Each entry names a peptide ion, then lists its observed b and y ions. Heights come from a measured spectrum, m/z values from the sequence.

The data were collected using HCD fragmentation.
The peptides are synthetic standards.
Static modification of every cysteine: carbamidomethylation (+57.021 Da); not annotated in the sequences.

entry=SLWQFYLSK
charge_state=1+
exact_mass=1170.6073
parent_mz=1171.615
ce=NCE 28
Peak m/z | Relative [%] | Ion
--- | --- | ---
234.145 | 32 | y2
347.229 | 22 | y3
387.203 | 37 | b3
510.292 | 99 | y4
515.261 | 57 | b4
657.361 | 96 | y5
662.330 | 100 | b5
785.419 | 45 | y6
825.393 | 72 | b6
938.477 | 41 | b7
971.499 | 57 | y7
1025.509 | 18 | b8
//

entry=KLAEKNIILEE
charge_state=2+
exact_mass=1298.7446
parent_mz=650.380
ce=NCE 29
Peak m/z | Relative [%] | Ion
--- | --- | ---
148.060 | 57 | y1
242.186 | 30 | b2
277.103 | 84 | y2
313.223 | 19 | b3
390.187 | 76 | y3
399.248 | 35 | b7^2+
455.790 | 86 | b8^2+
503.271 | 14 | y4
512.332 | 46 | b9^2+
570.361 | 24 | b5
576.853 | 57 | b10^2+
684.404 | 11 | b6
797.488 | 51 | b7
858.493 | 8 | y7
910.572 | 100 | b8
987.536 | 5 | y8
1023.656 | 70 | b9
1058.573 | 30 | y9
1152.699 | 8 | b10
1171.657 | 11 | y10
//

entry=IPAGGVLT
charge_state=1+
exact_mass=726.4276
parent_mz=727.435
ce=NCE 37
Peak m/z | Relative [%] | Ion
--- | --- | ---
120.066 | 1 | y1
211.144 | 70 | b2
233.150 | 24 | y2
282.181 | 29 | b3
339.203 | 19 | b4
396.224 | 68 | b5
495.293 | 100 | b6
608.377 | 4 | b7
614.351 | 20 | y7
//

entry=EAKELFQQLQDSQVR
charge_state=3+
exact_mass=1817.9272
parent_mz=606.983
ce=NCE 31
Peak m/z | Relative [%] | Ion
--- | --- | ---
175.119 | 10 | y1
201.087 | 2 | b2
274.187 | 7 | y2
329.182 | 2 | b3
366.685 | 5 | y6^2+
402.246 | 4 | y3
423.227 | 6 | y7^2+
423.721 | 4 | b7^2+
458.225 | 5 | b4
487.751 | 4 | b8^2+
489.278 | 30 | y4
544.293 | 2 | b9^2+
571.309 | 8 | b5
604.305 | 58 | y5
681.362 | 1 | y11^2+
718.377 | 11 | b6
732.363 | 100 | y6
809.931 | 3 | y13^2+
845.448 | 46 | y7
846.436 | 22 | b7
973.506 | 18 | y8
974.494 | 18 | b8
1087.578 | 1 | b9
1101.565 | 2 | y9
//

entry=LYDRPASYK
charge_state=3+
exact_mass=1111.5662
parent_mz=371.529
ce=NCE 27
Peak m/z | Relative [%] | Ion
--- | --- | ---
147.113 | 13 | y1
277.155 | 1 | b2
310.176 | 4 | y2
361.203 | 13 | y6^2+
397.208 | 2 | y3
418.717 | 39 | y7^2+
500.248 | 100 | y8^2+
565.298 | 4 | y5
836.426 | 2 | y7
//

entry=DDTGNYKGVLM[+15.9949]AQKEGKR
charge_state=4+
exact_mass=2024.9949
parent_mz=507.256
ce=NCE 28
Peak m/z | Relative [%] | Ion
--- | --- | ---
175.119 | 3 | y1
231.061 | 16 | b2
332.109 | 2 | b3
359.534 | 2 | y9^3+
408.738 | 2 | y7^2+
454.262 | 1 | y12^3+
482.256 | 5 | y8^2+
489.278 | 2 | y4
508.617 | 4 | y13^3+
538.798 | 8 | y9^2+
546.631 | 6 | y14^3+
565.638 | 40 | y15^3+
588.332 | 1 | y10^2+
599.321 | 100 | y16^3+
616.843 | 13 | y11^2+
637.663 | 12 | y17^3+
680.890 | 3 | y12^2+
762.422 | 1 | y13^2+
//

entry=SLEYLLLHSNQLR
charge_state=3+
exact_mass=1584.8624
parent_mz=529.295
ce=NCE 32
Peak m/z | Relative [%] | Ion
--- | --- | ---
175.119 | 10 | y1
201.123 | 66 | b2
288.203 | 4 | y2
330.166 | 11 | b3
377.701 | 50 | y6^2+
416.262 | 3 | y3
434.243 | 28 | y7^2+
490.785 | 35 | y8^2+
493.229 | 2 | b4
528.790 | 15 | b9^2+
530.305 | 11 | y4
547.327 | 34 | y9^2+
617.337 | 64 | y5
628.859 | 47 | y10^2+
693.380 | 81 | y11^2+
749.922 | 2 | y12^2+
754.395 | 100 | y6
867.480 | 56 | y7
980.564 | 28 | y8
1093.648 | 8 | y9
//

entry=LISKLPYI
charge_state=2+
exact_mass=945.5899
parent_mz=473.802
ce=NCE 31
Peak m/z | Relative [%] | Ion
--- | --- | ---
132.102 | 21 | y1
227.175 | 14 | b2
295.165 | 21 | y2
392.218 | 100 | y3
442.302 | 19 | b4
505.302 | 16 | y4
555.386 | 6 | b5
720.429 | 51 | y6
815.503 | 7 | b7
833.513 | 9 | y7
//

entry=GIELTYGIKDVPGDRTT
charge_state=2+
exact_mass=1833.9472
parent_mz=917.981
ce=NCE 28
Peak m/z | Relative [%] | Ion
--- | --- | ---
171.113 | 22 | b2
300.155 | 45 | b3
377.214 | 31 | y3
413.239 | 13 | b4
492.241 | 3 | y4
494.757 | 3 | y9^2+
514.287 | 19 | b5
549.263 | 5 | y5
579.809 | 5 | y11^2+
646.315 | 100 | y6
661.341 | 25 | y12^2+
677.350 | 6 | b6
711.865 | 28 | y13^2+
734.372 | 12 | b7
745.384 | 67 | y7
768.407 | 37 | y14^2+
807.928 | 11 | b15^2+
832.928 | 32 | y15^2+
847.456 | 10 | b8
858.452 | 8 | b16^2+
860.411 | 42 | y8
889.470 | 2 | y16^2+
975.551 | 2 | b9
988.506 | 51 | y9
1090.578 | 39 | b10
1101.590 | 13 | y10
1158.611 | 60 | y11
1189.646 | 39 | b11
1321.675 | 35 | y12
1422.722 | 26 | y13
1458.747 | 5 | b14
1535.806 | 4 | y14
1664.849 | 3 | y15
//